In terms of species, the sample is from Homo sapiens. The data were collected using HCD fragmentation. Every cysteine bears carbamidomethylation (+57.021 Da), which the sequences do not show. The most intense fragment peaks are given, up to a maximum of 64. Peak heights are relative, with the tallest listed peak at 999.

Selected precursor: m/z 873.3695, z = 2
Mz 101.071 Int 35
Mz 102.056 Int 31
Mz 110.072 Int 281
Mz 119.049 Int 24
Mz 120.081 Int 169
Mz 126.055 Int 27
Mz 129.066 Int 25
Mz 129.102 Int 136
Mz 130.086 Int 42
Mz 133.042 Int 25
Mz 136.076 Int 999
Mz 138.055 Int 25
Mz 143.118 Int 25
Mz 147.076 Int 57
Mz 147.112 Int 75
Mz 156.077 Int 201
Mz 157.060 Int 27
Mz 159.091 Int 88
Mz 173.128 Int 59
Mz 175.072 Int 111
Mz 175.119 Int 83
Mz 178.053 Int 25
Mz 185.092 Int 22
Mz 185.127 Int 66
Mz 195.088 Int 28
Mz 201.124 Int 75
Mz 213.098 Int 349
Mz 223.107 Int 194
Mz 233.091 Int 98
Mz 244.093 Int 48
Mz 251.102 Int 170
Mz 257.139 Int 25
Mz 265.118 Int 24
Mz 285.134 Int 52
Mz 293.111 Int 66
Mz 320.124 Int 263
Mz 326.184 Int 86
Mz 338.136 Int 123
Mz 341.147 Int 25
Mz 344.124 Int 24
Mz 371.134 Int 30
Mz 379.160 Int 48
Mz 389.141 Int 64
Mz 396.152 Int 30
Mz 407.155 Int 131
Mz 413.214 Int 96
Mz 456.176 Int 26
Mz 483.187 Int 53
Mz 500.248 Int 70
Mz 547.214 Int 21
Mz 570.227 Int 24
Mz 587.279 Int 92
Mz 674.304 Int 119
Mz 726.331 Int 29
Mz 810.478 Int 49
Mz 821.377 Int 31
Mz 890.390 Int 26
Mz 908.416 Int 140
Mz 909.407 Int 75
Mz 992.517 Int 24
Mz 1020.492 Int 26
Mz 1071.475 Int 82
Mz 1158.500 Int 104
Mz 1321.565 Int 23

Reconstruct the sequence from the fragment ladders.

At charge 2+, a precursor m/z of 873.3695 gives a neutral mass of 1744.724 Da.

y series, C-terminal end first, starting from the mass of water plus a proton (19.018):
y1 156.077: +137.059 = H
y2 213.098: +57.021 = G
y3 326.184: +113.086 = L/I
y4 413.214: +87.030 = S
y5 500.248: +87.034 = S
y6 587.279: +87.031 = S
y7 674.304: +87.025 = S
y8 821.377: +147.073 = F
y9 908.416: +87.039 = S
y10 1071.475: +163.059 = Y
y11 1158.500: +87.025 = S
y12 1321.565: +163.065 = Y
Intact peptide (MH+) less the final y ion: 424.17 = a gap that this step does not resolve

The b ladder begins at 1.007 (a proton) and is read from the N-terminus:
b2 175.072: +174.065 = perhaps S + S
b3 338.136: +163.064 = Y

Given the precursor mass, the b ion at 338.136 and the y ion at 1321.565 break bonds that are 87.04 apart: S

Combined: [174.065 Da]YSYSYSFSSSSLGH. These steps give only the mass of each gap. Read L as L or I.

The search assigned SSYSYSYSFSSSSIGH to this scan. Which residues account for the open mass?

SS weighs 174.064, for the gap of 174.065.
Calculated mass 1744.722 Da; observed 1744.724 Da.

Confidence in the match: almost certain, 99%
Peak annotations: {"136.076": "immonium Y", "213.098": "y2", "110.072": "immonium H", "320.124": "b3-H2O", "156.077": "y1", "223.107": "internal-SY-CO", "251.102": "internal-SY", "120.081": "immonium F", "908.416": "y9", "407.155": "b4-H2O", "338.136": "b3", "674.304": "y7", "175.072": "b2", "1158.500": "y11", "233.091": "internal-SY-H2O", "413.214": "y4", "587.279": "y6", "326.184": "y3", "1071.475": "y10", "201.124": "internal-SI", "500.248": "y5", "173.128": "internal-SI-CO", "147.076": "a2", "821.377": "y8", "195.088": "y2-H2O", "157.060": "b2-H2O", "890.390": "y9-H2O", "570.227": "b5-H2O", "1321.565": "y12"}